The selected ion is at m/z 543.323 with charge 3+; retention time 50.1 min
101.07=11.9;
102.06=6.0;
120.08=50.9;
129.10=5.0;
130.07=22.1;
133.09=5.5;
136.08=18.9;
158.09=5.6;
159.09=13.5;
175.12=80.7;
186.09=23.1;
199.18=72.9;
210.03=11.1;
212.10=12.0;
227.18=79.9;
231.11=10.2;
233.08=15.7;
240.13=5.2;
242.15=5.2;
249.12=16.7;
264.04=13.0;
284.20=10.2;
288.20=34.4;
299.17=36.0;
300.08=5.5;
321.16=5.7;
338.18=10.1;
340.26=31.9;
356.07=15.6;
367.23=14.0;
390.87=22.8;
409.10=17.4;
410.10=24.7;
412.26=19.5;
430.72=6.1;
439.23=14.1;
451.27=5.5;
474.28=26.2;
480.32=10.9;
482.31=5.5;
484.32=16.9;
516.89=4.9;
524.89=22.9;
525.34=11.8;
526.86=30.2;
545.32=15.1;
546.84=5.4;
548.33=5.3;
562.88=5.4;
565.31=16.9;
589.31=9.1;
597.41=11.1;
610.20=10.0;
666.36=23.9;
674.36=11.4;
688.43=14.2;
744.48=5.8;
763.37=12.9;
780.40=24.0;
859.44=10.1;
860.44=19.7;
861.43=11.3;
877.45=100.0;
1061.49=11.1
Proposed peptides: {"ILLLGQIPNTNIYR": "99%"}
Modifications: none
Monoisotopic mass: 1626.9457 Da
From protein: Testis anion transporter 1 (SLC26A8, Q96RN1)
Location: 526-539
Residues whose order the peaks leave open: L4-I7
Ion assignments:
| m/z | ion |
|---|---|
| 101.07 | imm(Q) |
| 136.08 | imm(Y) |
| 158.09 | y1-NH3 |
| 175.12 | y1 |
| 186.09 | internal GQ |
| 199.18 | a2 |
| 212.10 | internal PN |
| 227.18 | b2 |
| 242.15 | internal QI |
| 284.20 | internal LLG |
| 299.17 | internal LGQ |
| 321.16 | y2-NH3 |
| 338.18 | y2 |
| 340.26 | b3 |
| 430.72 | y7-NH3^2+ |
| 439.23 | y7^2+ |
| 451.27 | y3 |
| 565.31 | y4 |
| 666.36 | y5 |
| 763.37 | y6-NH3 |
| 780.40 | y6 |
| 859.44 | y7-H2O |
| 877.45 | y7 |

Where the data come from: Sample origin: Homo sapiens. Experimental condition: material: ejaculated spermatozoa. Proteins were proteolysed with trypsin. Fragmentation used: HCD.